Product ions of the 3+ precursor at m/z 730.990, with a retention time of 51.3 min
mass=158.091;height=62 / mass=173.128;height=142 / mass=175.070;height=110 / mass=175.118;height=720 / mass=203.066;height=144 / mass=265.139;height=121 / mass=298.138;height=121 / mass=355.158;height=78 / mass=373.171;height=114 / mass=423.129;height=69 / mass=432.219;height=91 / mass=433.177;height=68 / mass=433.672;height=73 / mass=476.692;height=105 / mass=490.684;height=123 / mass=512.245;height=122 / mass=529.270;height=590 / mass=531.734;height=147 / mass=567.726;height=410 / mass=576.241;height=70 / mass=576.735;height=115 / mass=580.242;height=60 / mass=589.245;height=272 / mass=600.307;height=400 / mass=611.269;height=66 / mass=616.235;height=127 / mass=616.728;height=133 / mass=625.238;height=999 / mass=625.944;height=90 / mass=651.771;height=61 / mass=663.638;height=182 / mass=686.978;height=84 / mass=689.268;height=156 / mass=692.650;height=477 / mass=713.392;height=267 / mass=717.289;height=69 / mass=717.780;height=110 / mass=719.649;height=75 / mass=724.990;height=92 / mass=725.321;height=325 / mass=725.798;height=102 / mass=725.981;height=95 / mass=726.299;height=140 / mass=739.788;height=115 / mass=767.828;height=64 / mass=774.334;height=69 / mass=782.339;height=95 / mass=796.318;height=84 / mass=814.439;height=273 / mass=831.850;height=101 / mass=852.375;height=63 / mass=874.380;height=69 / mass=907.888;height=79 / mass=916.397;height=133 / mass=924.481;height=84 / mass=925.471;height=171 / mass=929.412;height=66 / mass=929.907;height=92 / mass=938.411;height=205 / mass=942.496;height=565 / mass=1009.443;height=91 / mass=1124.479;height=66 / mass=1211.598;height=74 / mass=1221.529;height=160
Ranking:
1) DSLGANVGNNPGDQTIAPGAER and a calcium ion in place of two protons (+37.947 Da), position not fixed by the fragments (confidence 0.90)
Protein match: Plastocyanin-like domain-containing protein (NITMOv2_3660, A0A0K2GHG0); Protein's organism: Nitrospira moscoviensis; Neutral mass: 2189.948 Da
Assigned peaks: 158.09 is y1-NH3; 175.07 is a2; 175.12 is y1; 203.07 is b2; 265.14 is y5++; 298.14 is b3-H2O; 355.16 is b4-H2O; 373.17 is b4; 432.22 is y4; 512.25 is y5-NH3; 529.27 is y5; 600.31 is y6; 625.94 is y19+++; 663.64 is y20+++; 692.65 is y21+++; 713.39 is y7; 724.99 is precursor-H2O+++; 725.32 is precursor-NH3+++; 767.83 is y15++; 814.44 is y8; 874.38 is y17++; 924.48 is y9-H2O; 925.47 is y9-NH3; 929.41 is y19-H2O++; 929.91 is y19-NH3++; 938.41 is y19++; 942.50 is y9

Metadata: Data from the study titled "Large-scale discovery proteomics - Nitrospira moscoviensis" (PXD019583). The origin of the sample is Nitrospira moscoviensis. The sample: run type: fraction series; strain: M-1; genome: NZ_CP011801.1; material: cells; medium: NOB mineral salts medium with nitrite; setting: membrane bioreactor, steady state; extract: soluble protein fraction, high pH reversed-phase fractionated; fraction: high pH fraction 2. Peptides were produced with trypsin as the protease. Instrument | Q Exactive.